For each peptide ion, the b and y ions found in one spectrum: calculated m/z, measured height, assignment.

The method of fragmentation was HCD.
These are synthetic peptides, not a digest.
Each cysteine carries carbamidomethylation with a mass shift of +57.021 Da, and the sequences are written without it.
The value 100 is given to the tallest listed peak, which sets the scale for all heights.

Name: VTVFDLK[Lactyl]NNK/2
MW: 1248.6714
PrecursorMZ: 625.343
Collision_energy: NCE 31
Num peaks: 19
147.11 15 y1
201.12 83 b2
261.16 13 y2
300.19 15 b3
375.20 28 y3
402.22 5 y6++
447.26 3 b4
475.75 7 y7++
562.29 4 b5
575.31 20 y4
575.81 2 y9++
675.37 11 b6
688.40 32 y5
803.43 67 y6
875.49 1 b7
950.49 100 y7
1049.56 50 y8
1103.57 1 b9
1150.61 17 y9

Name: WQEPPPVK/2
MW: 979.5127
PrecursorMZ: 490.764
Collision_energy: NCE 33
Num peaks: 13
147.11 24 y1
246.18 4 y2
269.17 3 y5++
315.15 14 b2
343.23 18 y3
440.29 47 y4
444.19 5 b3
537.34 100 y5
541.24 4 b4
638.29 4 b5
666.38 11 y6
735.35 2 b6
794.44 9 y7

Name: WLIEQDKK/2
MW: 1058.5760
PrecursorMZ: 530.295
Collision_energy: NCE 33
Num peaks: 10
147.11 32 y1
275.21 24 y2
300.17 26 b2
380.71 4 y6++
390.23 6 y3
457.24 4 b7++
518.29 7 y4
647.34 32 y5
760.42 100 y6
873.50 43 y7

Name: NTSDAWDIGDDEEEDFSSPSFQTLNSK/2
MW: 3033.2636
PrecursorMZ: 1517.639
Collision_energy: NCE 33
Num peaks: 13
216.10 19 b2
234.14 20 y2
348.19 44 y3
418.16 29 b4
461.27 26 y4
489.19 16 b5
562.32 39 y5
690.38 28 y6
790.30 24 b7
1021.53 100 y9
1108.56 41 y10
1195.60 33 y11
1342.66 25 y12

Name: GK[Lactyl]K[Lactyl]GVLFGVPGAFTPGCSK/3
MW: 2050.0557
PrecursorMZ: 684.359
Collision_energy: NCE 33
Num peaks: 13
147.11 44 y1
234.14 25 y2
258.14 53 b2
451.20 27 y4
458.26 42 b3
466.27 8 b8++
515.28 26 b4
614.35 46 b5
628.36 10 b12++
727.43 55 b6
924.42 67 y9
931.52 100 b8
1030.59 25 b9

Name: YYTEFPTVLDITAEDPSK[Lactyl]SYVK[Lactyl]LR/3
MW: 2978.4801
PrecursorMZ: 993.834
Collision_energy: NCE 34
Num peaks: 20
175.12 59 y1
288.20 17 y2
327.13 15 b2
428.18 8 b3
488.32 24 y3
557.22 5 b4
587.39 12 y4
611.35 14 y9++
704.29 7 b5
750.45 14 y5
837.48 49 y6
902.39 7 b7
933.48 7 y15++
1037.60 15 y7
1124.63 15 y8
1221.68 100 y9
1336.71 14 y10
1465.75 17 y11
1536.79 9 y12
1637.84 8 y13

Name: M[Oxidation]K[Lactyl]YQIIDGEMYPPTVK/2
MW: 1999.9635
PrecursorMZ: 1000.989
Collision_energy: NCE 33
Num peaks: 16
147.11 7 y1
347.23 6 y3
348.16 38 b2
444.28 9 y4
511.22 26 b3
541.33 100 y5
639.28 11 b4
704.40 8 y6
752.36 6 b5
835.44 5 y7
1021.50 11 y9
1136.53 9 y10
1249.61 15 y11
1362.70 6 y12
1490.76 4 y13
1653.82 3 y14

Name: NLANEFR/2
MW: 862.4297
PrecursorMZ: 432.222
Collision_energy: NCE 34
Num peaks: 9
175.12 63 y1
228.13 14 b2
283.14 1 y4++
299.17 4 b3
322.19 32 y2
451.23 5 y3
565.27 31 y4
636.31 100 y5
749.39 8 y6

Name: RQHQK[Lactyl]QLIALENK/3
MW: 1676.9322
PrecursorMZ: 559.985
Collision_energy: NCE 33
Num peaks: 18
147.11 41 y1
261.16 41 y2
375.70 33 b5++
390.20 9 y3
422.23 33 b3
439.73 100 b6++
496.28 71 b7++
503.28 12 y4
550.28 23 b4
552.82 23 b8++
574.32 30 y5
588.34 36 b9++
687.40 35 y6
709.40 23 b11++
750.40 13 b5
800.49 12 y7
878.46 10 b6
928.55 8 y8